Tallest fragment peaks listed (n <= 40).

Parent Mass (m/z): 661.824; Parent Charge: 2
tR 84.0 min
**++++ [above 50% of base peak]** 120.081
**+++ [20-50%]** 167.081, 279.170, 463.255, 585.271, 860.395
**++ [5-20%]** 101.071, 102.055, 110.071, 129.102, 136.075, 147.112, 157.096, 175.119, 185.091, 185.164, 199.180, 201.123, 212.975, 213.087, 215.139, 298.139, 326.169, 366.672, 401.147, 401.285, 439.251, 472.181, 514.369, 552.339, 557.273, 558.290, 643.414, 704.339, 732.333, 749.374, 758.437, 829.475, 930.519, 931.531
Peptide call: C[+71.0371]PEALFQPSFL (toss-up) or C[+71.0371]PEAIFQPSFL (toss-up)
Mass alone cannot separate the I and L versions.
Fragment assignments under the best match: y2 at 279.170, y4 at 463.255, b3 at 401.147, b4 at 472.181, b5 at 585.271, b6 at 732.333, b7 at 860.395, a5 at 557.273, a6 at 704.339, internal PS-CO at 157.096, internal PS-H2O at 167.081, internal PS at 185.091, internal PEA at 298.139, internal PEALF at 558.290, Q immonium at 101.071, E immonium at 102.055, F immonium at 120.081

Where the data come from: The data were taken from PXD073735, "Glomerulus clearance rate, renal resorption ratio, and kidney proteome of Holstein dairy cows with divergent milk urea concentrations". The analysed material came from Bos taurus. Experimental condition: strain: German Holstein; material: kidney cortex and medulla; medium: total mixed ration, 15% crude protein. The protease here was trypsin. Analysis was carried out on Q Exactive HF.